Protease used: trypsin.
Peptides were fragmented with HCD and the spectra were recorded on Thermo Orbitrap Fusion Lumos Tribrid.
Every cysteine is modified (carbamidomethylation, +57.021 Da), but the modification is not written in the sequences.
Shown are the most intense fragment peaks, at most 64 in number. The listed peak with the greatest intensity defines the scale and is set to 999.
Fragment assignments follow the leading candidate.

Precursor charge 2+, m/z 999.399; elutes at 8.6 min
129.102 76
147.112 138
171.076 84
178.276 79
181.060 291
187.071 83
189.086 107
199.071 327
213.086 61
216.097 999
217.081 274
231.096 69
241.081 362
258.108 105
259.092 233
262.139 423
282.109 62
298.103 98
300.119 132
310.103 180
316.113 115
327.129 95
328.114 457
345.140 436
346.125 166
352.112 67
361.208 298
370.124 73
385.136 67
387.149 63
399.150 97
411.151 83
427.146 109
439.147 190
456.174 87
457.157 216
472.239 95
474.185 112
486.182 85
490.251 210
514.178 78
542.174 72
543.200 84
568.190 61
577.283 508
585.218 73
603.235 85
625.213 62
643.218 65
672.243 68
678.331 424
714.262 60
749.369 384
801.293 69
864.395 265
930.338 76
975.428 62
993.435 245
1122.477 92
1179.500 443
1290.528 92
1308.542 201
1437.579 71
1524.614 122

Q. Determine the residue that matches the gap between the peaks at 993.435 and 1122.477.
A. Subtraction gives 129.042, which matches the residue mass of glutamate (E) (129.043).

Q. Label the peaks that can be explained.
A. y1 at 147.112 | y2 at 262.139 | y3 at 361.208 | y4 at 490.251 | y5 at 577.283 | y6 at 678.331 | y7 at 749.369 | y8 at 864.395 | y9 at 993.435 | y10 at 1122.477 | y11 at 1179.500 | y12 at 1308.542 | y13 at 1437.579 | y14 at 1524.614 | b2 at 216.097 | b3 at 345.140 | b4 at 474.185 | y1-H2O at 129.102 | y4-H2O at 472.239 | y9-H2O at 975.428 | y12-H2O at 1290.528 | b2-NH3 at 199.071 | b3-H2O at 327.129 | b3-NH3 at 328.114 | b4-H2O at 456.174 | b4-NH3 at 457.157 | b5-H2O at 543.200 | b6-H2O at 672.243 | b7-H2O at 801.293 | internal TS-H2O at 171.076 | internal EG at 187.071 | internal TS at 189.086 | internal ES at 217.081 | internal EE-CO at 231.096 | internal EE-H2O at 241.081 | internal QE at 258.108 | internal EE at 259.092 | internal EEG-H2O at 298.103 | internal EEG at 316.113 | internal EES at 346.125 | internal QEE at 387.149

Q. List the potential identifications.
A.
1) SQEESEEGEEDATSEVDK (prob. 99%)

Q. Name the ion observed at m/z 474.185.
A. The annotation at m/z 474.185 is b4, which stands for the first 4 residues (SQEE), charge 1+.

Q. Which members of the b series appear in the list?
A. b2, b3 and b4.

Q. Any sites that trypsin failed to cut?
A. No.